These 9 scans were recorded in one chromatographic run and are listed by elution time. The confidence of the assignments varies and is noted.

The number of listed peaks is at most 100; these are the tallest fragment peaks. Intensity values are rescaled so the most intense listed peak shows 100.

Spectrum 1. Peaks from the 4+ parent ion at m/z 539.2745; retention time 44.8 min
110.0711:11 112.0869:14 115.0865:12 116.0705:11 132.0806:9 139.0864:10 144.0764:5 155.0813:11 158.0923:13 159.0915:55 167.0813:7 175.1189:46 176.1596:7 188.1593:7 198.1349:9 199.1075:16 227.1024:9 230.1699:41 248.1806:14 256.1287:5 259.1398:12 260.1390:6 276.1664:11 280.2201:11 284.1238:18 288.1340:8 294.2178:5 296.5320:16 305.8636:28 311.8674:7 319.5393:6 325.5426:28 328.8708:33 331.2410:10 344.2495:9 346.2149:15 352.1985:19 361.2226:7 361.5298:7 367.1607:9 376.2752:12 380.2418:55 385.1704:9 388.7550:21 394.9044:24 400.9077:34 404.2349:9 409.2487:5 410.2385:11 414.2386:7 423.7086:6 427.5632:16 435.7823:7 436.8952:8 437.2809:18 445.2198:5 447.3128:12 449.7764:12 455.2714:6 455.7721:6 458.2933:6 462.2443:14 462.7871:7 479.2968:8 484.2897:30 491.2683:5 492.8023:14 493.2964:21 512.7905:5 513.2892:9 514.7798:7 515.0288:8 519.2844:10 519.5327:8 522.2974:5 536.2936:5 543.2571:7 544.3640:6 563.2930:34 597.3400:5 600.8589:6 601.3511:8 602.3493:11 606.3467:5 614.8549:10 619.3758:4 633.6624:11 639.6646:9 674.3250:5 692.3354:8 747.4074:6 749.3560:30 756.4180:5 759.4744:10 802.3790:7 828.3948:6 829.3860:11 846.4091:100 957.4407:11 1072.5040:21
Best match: (+229.16)-K(+229.16)GDRS(+79.97)PEPGQTWTR selected as M+1
Certainty: tentative
Other candidates: (+229.16)-K(+229.16)GDRSPEPGQ(+0.98)T(+79.97)WTR - doubtful
Assigned peaks for the first candidate:
ion	m/z
immonium R-NH3	112.09
y1-NH3	158.09
immonium W	159.09
y1	175.12
whole tag	230.17
y2-NH3	259.14
y2	276.17
int. EPG	284.12
b1²⁺	294.22
b4³⁺	305.86
b5³⁺	361.53
b3²⁺	380.24
b7³⁺	436.90
y3-NH3	445.22
b4-NH3²⁺	449.78
b4²⁺	458.29
y3	462.24
b5-H3PO4²⁺	492.80
y4	563.29
y5-NH3	674.33
b3	759.47
y7-NH3	828.39
y8-NH3	957.44

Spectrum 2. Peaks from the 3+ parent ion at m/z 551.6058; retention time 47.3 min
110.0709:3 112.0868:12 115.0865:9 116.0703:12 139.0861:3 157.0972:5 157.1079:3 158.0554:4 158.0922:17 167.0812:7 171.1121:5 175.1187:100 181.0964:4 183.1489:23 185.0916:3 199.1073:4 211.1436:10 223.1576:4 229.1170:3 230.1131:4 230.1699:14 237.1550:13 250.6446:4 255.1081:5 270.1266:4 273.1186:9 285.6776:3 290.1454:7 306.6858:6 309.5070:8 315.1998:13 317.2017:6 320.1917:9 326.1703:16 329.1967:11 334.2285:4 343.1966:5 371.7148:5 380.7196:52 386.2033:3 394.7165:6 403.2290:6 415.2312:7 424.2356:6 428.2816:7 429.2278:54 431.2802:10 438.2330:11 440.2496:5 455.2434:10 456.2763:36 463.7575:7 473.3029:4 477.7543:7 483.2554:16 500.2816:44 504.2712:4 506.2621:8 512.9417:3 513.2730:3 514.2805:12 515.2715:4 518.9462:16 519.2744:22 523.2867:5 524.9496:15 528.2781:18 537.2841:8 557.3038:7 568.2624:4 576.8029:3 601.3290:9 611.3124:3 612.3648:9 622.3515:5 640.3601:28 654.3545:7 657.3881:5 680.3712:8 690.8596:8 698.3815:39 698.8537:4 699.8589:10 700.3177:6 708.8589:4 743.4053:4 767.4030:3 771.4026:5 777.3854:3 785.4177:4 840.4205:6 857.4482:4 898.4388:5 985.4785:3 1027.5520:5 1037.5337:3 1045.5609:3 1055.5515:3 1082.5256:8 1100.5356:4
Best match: (+229.16)-SRPSMS(+79.97)PTPLDR
Certainty: confident
Assigned peaks:
ion	m/z
immonium R-NH3	112.09
int. PS-CO	157.10
y1-H2O	157.11
y1-NH3	158.09
int. PS-H2O	167.08
int. PT-CO	171.11
y1	175.12
int. PT-H2O	181.10
int. PL-CO	183.15
int. PS	185.09
int. PT	199.11
int. PL	211.14
int. LD	229.12
whole tag	230.17
b2²⁺	237.16
y4²⁺	250.64
y2-NH3	273.12
b3²⁺	285.68
y2	290.15
b1	317.20
b4-H2O²⁺	320.19
int. PLD	326.17
b4²⁺	329.20
y3-NH3	386.20
b5²⁺	394.72
y3	403.23
b6-H3PO4²⁺	429.23
b2-NH3	456.28
b2	473.30
b7-H3PO4²⁺	477.75
y4-NH3	483.26
y4	500.28
parent-H3PO4³⁺	518.95
b8-H3PO4²⁺	528.28
b8-H2O²⁺	568.26
b9-H3PO4²⁺	576.80
y5	601.33
b4-NH3	640.36
b4	657.39
y6-H2O	680.37
b11-H3PO4²⁺	690.86
y6	698.38
y7-H3PO4	767.40
b5-NH3	771.40
b6-H3PO4	857.45
y8-H3PO4	898.44
y9-H3PO4	985.48
b8-H3PO4	1055.55
y10-H3PO4	1082.53

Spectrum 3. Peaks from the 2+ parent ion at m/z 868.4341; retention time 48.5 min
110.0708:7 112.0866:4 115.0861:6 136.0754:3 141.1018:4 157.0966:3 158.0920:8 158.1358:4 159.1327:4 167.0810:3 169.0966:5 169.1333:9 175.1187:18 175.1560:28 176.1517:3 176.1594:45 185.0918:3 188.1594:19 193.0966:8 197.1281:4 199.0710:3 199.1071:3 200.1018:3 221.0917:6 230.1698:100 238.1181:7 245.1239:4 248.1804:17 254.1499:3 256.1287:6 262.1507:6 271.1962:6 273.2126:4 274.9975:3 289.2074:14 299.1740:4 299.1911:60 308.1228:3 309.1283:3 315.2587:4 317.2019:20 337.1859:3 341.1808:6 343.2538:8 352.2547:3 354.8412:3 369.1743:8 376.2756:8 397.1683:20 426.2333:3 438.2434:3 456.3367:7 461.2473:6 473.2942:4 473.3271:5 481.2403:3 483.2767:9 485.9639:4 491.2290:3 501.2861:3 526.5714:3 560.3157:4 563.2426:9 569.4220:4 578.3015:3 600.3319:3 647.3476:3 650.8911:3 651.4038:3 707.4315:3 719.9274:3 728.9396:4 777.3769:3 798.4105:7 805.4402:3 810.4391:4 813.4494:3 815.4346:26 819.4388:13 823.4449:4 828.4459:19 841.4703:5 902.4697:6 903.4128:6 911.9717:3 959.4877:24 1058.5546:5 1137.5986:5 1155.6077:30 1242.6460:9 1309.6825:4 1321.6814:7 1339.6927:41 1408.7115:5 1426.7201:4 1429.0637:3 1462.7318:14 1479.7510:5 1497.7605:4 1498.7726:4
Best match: (+229.16)-S(+79.97)PSPVGSPASVAQSR
Certainty: confident
Assigned peaks:
ion	m/z
immonium R-NH3	112.09
y1-NH3	158.09
y1	175.12
whole tag	230.17
int. SPA-H2O	238.12
y2-NH3	245.12
int. PVG	254.15
int. SPA	256.13
y2	262.15
int. SPVG	341.18
a1	369.17
b1	397.17
int. PASVA	426.23
y4	461.25
b3-H3PO4	483.28
y5	560.32
b3-H2O	563.24
y12²⁺	578.30
y6	647.35
b5	777.38
y8-NH3	798.41
y8	815.43
parent-H3PO4²⁺	819.44
b7-H3PO4	823.44
y9	902.47
b7-H2O	903.41
y10	959.49
y11	1058.55
y12-H2O	1137.60
y12	1155.61
y13	1242.65
y14-H2O	1321.68
y14	1339.69

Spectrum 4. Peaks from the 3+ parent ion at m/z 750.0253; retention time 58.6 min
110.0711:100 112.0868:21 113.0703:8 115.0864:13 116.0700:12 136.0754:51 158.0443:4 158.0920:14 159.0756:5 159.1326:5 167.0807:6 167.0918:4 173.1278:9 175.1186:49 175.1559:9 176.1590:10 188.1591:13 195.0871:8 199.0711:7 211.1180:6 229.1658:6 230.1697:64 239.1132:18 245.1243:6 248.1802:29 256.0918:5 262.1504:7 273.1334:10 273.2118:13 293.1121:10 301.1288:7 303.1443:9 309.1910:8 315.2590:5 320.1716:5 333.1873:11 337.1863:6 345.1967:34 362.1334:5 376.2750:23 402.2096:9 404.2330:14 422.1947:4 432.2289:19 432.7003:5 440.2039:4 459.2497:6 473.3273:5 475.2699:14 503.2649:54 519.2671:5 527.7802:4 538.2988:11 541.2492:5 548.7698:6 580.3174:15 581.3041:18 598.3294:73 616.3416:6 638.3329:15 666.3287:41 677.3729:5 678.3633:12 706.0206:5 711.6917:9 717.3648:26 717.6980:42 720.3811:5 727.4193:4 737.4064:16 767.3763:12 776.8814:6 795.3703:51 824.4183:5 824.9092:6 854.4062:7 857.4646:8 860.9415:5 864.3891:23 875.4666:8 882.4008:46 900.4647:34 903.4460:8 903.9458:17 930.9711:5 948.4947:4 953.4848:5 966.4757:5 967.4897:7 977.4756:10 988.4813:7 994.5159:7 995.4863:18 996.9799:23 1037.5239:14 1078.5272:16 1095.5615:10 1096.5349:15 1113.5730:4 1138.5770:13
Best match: (+229.16)-DSAYQ(+0.98)SITHYRPVSAS(+79.97)R
Certainty: fairly confident
Assigned peaks:
ion	m/z
immonium H	110.07
immonium R-NH3	112.09
immonium Y	136.08
y1-NH3	158.09
int. SA	159.08
y1	175.12
int. TH-CO	211.12
whole tag	230.17
int. TH	239.11
int. HY-CO	273.13
int. YQ(+0.98)	293.11
int. HY	301.13
int. YR	320.17
b1	345.20
y4-H3PO4	402.21
a2	404.23
b2	432.23
y8-H3PO4²⁺	459.25
a3	475.27
b3	503.26
y9-H3PO4²⁺	527.78
y6-H3PO4	598.33
a4	638.33
b4	666.33
y12-H3PO4²⁺	678.36
parent-H3PO4³⁺	717.36
parent-H3PO4³⁺+i	717.70
a5	767.38
b11²⁺	776.88
b5	795.37
y14-H3PO4²⁺	824.42
a6	854.41
b6-H2O	864.39
b6	882.40
y16-H3PO4²⁺	903.45
y16-H3PO4²⁺+i	903.95
a7	967.49
b7-H2O	977.48
b16-H3PO4²⁺	988.48
b7	995.49
b8-H2O	1078.53
b8	1096.53

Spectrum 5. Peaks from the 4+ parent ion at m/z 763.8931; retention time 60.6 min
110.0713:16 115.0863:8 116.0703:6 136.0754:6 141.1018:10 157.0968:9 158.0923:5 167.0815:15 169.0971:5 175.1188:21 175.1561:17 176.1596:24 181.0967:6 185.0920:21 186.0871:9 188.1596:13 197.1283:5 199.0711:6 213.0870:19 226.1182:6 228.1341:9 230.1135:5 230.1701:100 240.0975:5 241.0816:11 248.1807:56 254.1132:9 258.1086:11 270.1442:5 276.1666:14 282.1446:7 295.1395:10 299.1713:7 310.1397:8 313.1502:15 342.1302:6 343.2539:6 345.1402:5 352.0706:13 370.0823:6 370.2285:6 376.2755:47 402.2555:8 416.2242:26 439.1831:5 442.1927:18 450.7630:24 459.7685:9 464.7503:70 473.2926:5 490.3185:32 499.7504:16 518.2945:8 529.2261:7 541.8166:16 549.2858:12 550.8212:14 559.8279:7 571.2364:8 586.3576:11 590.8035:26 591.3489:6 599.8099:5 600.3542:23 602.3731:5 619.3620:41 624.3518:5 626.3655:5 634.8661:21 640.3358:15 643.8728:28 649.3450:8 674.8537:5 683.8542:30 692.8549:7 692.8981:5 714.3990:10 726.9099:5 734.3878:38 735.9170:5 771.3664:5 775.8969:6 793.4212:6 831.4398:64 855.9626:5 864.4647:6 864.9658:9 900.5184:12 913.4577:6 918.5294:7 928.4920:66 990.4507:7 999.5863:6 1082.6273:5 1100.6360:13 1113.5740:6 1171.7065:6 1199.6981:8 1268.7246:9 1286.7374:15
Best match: (+229.16)-S(+79.97)K(+229.16)EDVTVSPSQEINAPPDENK(+229.16) selected as M+1
Certainty: fairly confident
Assigned peaks:
ion	m/z
int. AP-CO	141.10
int. SP-CO	157.10
int. NA-CO	158.09
int. SP-H2O	167.08
int. AP	169.10
int. SP	185.09
int. NA	186.09
int. PD	213.09
int. IN	228.13
int. QE-CO	230.11
whole tag	230.17
int. QE-H2O	240.10
int. QE	258.11
int. PSQ-H2O	295.14
int. INA	299.17
int. PPD	310.14
int. PSQ	313.15
int. PDE	342.13
int. SQE	345.14
y1	376.28
y5²⁺	416.22
int. PPDE	439.18
int. PSQE	442.19
b4-H3PO4²⁺	450.76
y6²⁺	464.75
y2-NH3	473.29
y2	490.32
b4²⁺	499.75
b5²⁺	549.29
b6-H3PO4²⁺	550.82
b6-H2O²⁺	590.80
b6²⁺	599.81
b7-H3PO4²⁺	600.35
y3	619.36
b7-H2O²⁺	640.34
b8-H3PO4²⁺	643.87
b7²⁺	649.35
b8-H2O²⁺	683.85
b8²⁺	692.85
y4	734.39
b10-H3PO4²⁺	735.92
b10-H2O²⁺	775.90
y5	831.44
b12-H3PO4²⁺	864.46
b12-H3PO4²⁺+i	864.97
b4-H3PO4	900.52
b12²⁺	913.46
y6	928.49
b5-H3PO4	999.59
b6-H3PO4	1100.64
y8	1113.57
b7-H3PO4	1199.70
b8-H3PO4	1286.74

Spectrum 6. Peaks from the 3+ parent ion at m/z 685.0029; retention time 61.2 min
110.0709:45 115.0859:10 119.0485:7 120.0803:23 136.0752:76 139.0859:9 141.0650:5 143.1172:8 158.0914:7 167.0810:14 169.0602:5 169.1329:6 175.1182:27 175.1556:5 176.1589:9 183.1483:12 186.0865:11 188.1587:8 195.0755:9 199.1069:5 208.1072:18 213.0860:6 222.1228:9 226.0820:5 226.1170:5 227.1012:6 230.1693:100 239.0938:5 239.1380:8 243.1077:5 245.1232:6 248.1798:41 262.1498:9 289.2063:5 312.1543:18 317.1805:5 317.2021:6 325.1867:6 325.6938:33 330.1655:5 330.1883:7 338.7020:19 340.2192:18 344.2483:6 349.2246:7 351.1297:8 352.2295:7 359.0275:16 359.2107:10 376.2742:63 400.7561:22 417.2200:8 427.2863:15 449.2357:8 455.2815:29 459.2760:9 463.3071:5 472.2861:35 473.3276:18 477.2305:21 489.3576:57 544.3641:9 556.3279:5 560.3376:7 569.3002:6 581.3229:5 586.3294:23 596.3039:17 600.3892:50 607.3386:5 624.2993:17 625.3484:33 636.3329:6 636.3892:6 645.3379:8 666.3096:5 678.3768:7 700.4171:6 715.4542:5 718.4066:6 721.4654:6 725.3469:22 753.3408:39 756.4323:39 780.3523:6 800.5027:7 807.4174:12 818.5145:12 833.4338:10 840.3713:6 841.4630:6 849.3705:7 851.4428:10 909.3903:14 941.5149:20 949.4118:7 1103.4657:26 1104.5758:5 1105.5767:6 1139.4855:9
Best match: (+229.16)-PQTS(+79.97)PEYGQGINPISR
Certainty: confident
Assigned peaks:
ion	m/z
immonium Y	136.08
y1-NH3	158.09
y1	175.12
whole tag	230.17
int. GQG	243.11
y2-NH3	245.12
y2	262.15
int. INP	325.19
a2	427.29
b2	455.28
y4	472.29
b3	556.33
y5-NH3	569.30
y5	586.33
b4-H3PO4	625.35
y7	756.43
b6-H3PO4	851.44
y9	941.51
b6	949.41
y10	1104.58
y10+i	1105.58

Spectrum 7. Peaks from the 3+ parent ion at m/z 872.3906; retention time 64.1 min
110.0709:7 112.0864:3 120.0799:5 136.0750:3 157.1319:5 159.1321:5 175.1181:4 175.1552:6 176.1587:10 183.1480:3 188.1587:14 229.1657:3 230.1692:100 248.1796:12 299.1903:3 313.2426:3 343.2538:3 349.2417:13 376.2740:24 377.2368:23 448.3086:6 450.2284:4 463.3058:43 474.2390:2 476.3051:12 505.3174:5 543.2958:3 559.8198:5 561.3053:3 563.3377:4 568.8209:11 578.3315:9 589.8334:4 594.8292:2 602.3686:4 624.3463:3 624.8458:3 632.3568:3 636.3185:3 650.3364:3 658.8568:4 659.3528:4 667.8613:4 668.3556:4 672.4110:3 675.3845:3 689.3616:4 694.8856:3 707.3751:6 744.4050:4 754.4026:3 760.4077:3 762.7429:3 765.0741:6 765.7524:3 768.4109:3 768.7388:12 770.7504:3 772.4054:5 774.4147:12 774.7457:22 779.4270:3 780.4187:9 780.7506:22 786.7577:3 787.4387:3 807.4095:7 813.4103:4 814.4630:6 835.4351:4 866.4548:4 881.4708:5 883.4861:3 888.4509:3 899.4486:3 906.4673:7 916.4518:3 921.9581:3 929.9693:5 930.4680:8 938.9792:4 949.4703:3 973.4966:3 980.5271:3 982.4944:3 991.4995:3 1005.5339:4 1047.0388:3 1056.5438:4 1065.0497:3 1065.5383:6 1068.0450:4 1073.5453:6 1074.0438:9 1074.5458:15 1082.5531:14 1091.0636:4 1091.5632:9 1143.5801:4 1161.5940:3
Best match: (+229.16)-FVSS(+79.97)FSRRS(+79.97)S(+79.97)VAQEDSK(+229.16)
Certainty: tentative
Other candidates: (+229.16)-FVSSFS(+79.97)RRS(+79.97)S(+79.97)VAQEDSK(+229.16) - doubtful; (+229.16)-FVSS(+79.97)FS(+79.97)RRSS(+79.97)VAQEDSK(+229.16) - doubtful
Too few site-determining ions to place the modification firmly.
Assigned peaks for the first candidate:
ion	m/z
immonium R-NH3	112.09
immonium F	120.08
whole tag	230.17
a1	349.24
y1	376.27
b1	377.24
a2	448.31
y2	463.31
b2	476.31
y3-NH3	561.31
b3	563.34
y3	578.33
b8-H3PO4²⁺	589.83
b4-H3PO4	632.36
y4-H2O	689.36
y4	707.38
b5-H3PO4	779.43
y5	835.44
b6-H3PO4	866.45
y6-H2O	888.45
y6	906.47
y7	1005.53

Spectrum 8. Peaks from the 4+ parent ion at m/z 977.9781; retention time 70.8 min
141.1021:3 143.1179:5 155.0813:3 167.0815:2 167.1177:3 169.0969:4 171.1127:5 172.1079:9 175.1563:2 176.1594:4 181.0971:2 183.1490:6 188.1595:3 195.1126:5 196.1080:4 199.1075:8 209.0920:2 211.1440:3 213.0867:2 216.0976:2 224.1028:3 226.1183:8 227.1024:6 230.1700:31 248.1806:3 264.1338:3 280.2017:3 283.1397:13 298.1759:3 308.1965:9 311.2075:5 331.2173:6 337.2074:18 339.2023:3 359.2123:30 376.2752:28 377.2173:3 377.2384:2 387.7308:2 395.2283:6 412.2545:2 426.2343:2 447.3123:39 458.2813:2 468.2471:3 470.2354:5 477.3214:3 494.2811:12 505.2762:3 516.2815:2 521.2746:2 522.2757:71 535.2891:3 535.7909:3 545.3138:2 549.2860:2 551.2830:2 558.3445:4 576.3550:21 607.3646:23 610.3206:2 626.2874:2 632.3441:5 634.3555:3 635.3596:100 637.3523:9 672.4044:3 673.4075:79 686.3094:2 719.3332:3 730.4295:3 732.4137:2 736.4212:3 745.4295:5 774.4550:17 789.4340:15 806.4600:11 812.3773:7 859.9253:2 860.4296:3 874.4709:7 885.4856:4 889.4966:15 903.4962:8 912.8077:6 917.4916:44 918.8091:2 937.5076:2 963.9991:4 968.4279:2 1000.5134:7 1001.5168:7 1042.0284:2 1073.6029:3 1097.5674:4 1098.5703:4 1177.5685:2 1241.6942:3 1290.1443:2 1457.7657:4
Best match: (+229.16)-EYIPGQPPLSQSSDSSPT(+79.97)RN(+0.98)SEPAGLETPEAK(+229.16)
Certainty: doubtful
Other candidates: (+229.16)-EYIPGQPPLSQSSDSS(+79.97)PTRNSEPAGLETPEAK(+229.16) selected as M+1 - doubtful; (+229.16)-EYIPGQPPLS(+79.97)QSSDSSPTRNSEPAGLETPEAK(+229.16) selected as M+1 - doubtful; (+229.16)-EYIPGQPPLSQSS(+79.97)DSSPTRNSEPAGLETPEAK(+229.16) selected as M+1 - doubtful
Assigned peaks for the first candidate:
ion	m/z
int. PA-CO	141.10
int. GL-CO	143.12
int. PG	155.08
int. PP-CO	167.12
int. PA	169.10
int. GL	171.11
int. TP-H2O	181.10
int. IP-CO	183.15
int. PP	195.11
int. TP	199.11
int. EP-H2O	209.09
int. IP	211.14
int. SQ	216.10
int. QP	226.12
int. EP	227.10
whole tag	230.17
int. PGQ	283.14
int. PLS	298.18
int. PPL	308.20
a1	331.22
y4²⁺	337.21
int. PAGL	339.20
b1	359.21
y1	376.28
y5²⁺	387.73
int. PPLS	395.23
int. PLSQ	426.23
y2	447.31
int. PAGLE	468.25
a2	494.28
b2	522.28
y3-H2O	558.34
y3	576.36
a3	607.36
int. PPLSQS	610.32
b3	635.36
y4	673.41
b4	732.41
y5	774.46
b5	789.43
y6-H2O	885.49
a6	889.50
y6	903.50
b6	917.49
y18-H3PO4²⁺	1042.03
y8	1073.60
b20-H3PO4²⁺	1177.57
y10	1241.69
y12	1457.77

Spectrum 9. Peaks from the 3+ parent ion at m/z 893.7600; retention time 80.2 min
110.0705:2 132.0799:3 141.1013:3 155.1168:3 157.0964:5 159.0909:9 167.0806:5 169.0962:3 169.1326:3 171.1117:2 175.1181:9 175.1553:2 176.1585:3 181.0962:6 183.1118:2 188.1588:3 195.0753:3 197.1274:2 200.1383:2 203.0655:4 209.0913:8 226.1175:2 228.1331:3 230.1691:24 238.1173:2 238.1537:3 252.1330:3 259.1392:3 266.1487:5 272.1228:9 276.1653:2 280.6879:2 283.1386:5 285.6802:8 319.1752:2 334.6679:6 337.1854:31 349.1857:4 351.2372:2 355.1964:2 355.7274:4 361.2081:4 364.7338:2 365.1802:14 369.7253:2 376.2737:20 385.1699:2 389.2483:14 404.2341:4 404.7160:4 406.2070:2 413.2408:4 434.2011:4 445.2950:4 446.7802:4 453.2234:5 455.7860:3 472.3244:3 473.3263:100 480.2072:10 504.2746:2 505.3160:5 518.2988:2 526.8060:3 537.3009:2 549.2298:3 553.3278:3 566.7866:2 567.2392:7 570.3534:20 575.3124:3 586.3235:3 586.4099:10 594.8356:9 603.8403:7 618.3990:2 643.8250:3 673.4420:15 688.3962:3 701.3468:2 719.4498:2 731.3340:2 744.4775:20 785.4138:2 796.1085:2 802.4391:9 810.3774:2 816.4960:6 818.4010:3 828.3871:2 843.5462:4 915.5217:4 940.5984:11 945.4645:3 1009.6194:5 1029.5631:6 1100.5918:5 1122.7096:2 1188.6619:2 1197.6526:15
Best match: (+229.16)-TRT(+79.97)PAS(+79.97)INAT(+79.97)PANINLADLTR
Certainty: leaning
Other candidates: (+229.16)-T(+79.97)RTPAS(+79.97)INAT(+79.97)PANINLADLTR - doubtful
Too few site-determining ions to place the modification firmly.
Assigned peaks for the first candidate:
ion	m/z
y1	175.12
whole tag	230.17
y2-NH3	259.14
y2	276.17
b3-H3PO4²⁺	285.68
b3²⁺	334.67
b5-H3PO4²⁺	369.73
y3	389.25
b6-H3PO4²⁺	453.22
y4	504.27
b8-H3PO4²⁺	566.79
b3-H3PO4	570.35
y5	575.31
y6	688.40
y7-NH3	785.41
y7	802.44
b5-H2O	818.40
y8	915.52
y9	1029.56
y10	1100.59
y11	1197.65

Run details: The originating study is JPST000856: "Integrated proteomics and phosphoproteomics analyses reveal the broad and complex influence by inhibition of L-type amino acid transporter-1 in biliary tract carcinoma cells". The origin of the sample is Homo sapiens. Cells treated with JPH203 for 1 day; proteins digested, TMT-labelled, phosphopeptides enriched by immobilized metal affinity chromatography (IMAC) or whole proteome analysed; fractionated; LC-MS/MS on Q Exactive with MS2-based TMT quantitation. Recorded for this sample: strain: KKU-213; material: biliary tract cancer cells; extract: IMAC phosphopeptide enrichment. The digesting enzyme was trypsin. Acquisition was done on Q Exactive.